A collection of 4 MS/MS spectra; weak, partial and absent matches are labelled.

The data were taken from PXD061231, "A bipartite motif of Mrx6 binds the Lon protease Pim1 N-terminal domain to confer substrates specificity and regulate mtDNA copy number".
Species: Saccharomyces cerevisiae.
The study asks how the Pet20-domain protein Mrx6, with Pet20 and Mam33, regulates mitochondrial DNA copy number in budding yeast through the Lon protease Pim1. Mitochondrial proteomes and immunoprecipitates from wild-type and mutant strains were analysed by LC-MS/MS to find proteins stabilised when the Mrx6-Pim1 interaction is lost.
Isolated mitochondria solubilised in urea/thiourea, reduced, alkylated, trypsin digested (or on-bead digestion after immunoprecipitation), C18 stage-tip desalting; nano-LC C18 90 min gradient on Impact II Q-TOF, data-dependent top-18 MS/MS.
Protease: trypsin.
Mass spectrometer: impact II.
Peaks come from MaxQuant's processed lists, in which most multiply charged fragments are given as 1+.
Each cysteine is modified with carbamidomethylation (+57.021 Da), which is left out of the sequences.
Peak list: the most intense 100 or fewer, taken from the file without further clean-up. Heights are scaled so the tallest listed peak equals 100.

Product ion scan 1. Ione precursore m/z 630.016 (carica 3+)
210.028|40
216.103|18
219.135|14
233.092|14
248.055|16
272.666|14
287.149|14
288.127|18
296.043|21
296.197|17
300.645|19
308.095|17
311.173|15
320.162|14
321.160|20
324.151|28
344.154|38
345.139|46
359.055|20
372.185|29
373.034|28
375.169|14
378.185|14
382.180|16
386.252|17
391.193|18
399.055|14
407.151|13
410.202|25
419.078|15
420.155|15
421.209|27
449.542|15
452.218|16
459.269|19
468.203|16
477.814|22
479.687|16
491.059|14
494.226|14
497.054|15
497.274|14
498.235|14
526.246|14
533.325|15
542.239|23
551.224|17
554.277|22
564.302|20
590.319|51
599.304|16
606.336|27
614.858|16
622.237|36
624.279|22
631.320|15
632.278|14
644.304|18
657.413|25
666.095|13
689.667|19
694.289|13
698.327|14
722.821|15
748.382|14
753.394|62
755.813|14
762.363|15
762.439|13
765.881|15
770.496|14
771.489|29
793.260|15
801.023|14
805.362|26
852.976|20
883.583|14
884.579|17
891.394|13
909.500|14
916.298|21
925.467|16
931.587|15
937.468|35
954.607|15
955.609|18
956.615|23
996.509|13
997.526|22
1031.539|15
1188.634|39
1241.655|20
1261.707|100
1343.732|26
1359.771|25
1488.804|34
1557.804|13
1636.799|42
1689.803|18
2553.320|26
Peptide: ALSQENYQAIIIHLFK
ID confidence: 90%
Elemental formula: C88H138N22O24
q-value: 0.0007
Source protein: Cytochrome B pre-mRNA-processing protein 1 (CBP1, P07252)
Peak annotations:
mz,ion
272.666,y4(2+)
657.413,y5
770.496,y6
883.583,y7
954.607,y8
477.814,y8(2+)
1359.771,y11
1488.804,y12
606.336,y15(3+)
533.325,y9-NH3(2+)
614.858,y10-NH3(2+)
955.609,y8 iso1

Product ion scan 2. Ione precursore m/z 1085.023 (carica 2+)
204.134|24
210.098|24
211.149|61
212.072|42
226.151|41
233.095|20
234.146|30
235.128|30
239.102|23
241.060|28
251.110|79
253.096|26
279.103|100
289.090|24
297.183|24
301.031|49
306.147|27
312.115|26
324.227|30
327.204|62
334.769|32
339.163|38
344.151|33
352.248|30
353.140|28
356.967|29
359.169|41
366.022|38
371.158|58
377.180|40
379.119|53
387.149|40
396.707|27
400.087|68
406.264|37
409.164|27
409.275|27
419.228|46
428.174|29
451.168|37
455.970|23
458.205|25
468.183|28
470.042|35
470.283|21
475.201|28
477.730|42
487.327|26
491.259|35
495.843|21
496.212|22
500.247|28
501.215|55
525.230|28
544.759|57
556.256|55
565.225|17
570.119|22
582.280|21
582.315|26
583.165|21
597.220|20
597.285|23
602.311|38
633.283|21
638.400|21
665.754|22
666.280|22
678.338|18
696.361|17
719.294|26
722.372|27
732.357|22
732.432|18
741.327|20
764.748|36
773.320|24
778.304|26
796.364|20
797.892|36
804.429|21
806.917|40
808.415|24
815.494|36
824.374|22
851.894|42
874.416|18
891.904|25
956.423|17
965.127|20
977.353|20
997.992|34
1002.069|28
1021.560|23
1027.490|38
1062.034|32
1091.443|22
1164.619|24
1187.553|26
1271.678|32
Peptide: DYEPDGTNLQDLLLYNASK
ID confidence: 90%
Elemental formula: C95H145N23O35
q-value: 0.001
Source protein: tRNA-splicing endonuclease subunit SEN54 (SEN54, Q02825)
Peak annotations:
mz,ion
234.146,y2
419.228,y4
582.280,y5
1164.619,y10
1027.490,y18(2+)
778.304,b7
678.338,y6-NH3

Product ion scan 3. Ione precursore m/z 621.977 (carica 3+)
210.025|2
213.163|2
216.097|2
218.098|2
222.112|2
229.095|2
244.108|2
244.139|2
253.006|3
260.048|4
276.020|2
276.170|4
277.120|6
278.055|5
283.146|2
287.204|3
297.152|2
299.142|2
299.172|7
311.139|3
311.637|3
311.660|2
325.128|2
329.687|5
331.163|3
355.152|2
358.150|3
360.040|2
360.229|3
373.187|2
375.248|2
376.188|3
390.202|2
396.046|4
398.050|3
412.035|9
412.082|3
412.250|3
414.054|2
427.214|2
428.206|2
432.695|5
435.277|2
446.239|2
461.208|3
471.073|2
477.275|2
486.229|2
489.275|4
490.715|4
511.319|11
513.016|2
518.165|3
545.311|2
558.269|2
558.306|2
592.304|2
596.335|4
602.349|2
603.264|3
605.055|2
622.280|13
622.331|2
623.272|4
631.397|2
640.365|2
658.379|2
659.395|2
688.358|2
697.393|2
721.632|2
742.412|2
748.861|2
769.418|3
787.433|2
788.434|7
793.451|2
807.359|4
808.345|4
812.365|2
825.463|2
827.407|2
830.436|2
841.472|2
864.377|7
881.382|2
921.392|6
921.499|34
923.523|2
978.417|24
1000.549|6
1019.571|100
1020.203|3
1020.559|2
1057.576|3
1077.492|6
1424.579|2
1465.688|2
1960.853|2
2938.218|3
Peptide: VIGQLFEVGGGWCGQTR
ID confidence: 99%
Elemental formula: C82H126N24O24S
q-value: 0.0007
Source protein: Peroxisomal hydratase-dehydrogenase-epimerase (FOX2, Q02207)
Peak annotations:
mz,ion
276.170,y2
311.139,y5(2+)
807.359,y6
864.377,y7
432.695,y7(2+)
921.392,y8
461.208,y8(2+)
978.417,y9
1077.492,y10
213.163,b2
511.319,b5
658.379,b6
787.433,b7
1000.549,b10
1057.576,b11
603.264,y5-H2O
769.418,b7-H2O
299.172,IGQ internal
358.150,GGGW internal
376.188,FEV internal
390.202,LFE internal
446.239,GQLF internal
489.275,LFEV internal

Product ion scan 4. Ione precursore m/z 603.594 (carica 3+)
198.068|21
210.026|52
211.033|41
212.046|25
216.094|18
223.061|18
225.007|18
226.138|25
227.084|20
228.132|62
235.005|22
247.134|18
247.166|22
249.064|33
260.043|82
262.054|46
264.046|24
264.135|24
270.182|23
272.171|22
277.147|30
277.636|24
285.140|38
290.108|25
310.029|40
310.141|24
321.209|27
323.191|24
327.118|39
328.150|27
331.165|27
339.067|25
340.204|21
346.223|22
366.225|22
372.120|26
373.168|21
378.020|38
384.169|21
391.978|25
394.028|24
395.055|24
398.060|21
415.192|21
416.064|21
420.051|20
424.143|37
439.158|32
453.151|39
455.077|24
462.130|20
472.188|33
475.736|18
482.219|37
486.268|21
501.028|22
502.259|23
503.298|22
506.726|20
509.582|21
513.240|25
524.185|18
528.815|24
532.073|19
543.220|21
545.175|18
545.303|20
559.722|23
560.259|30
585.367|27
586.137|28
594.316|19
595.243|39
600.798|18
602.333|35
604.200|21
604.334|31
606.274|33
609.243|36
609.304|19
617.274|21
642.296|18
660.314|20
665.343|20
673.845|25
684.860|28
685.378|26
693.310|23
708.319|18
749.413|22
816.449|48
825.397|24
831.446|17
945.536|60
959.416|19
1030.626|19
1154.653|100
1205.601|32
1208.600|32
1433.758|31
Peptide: IVGNDSPDSGTNGNSCSK
ID confidence: 60%
Peak annotations:
mz,ion
595.243,y5
270.182,b3
482.219,b5-NH3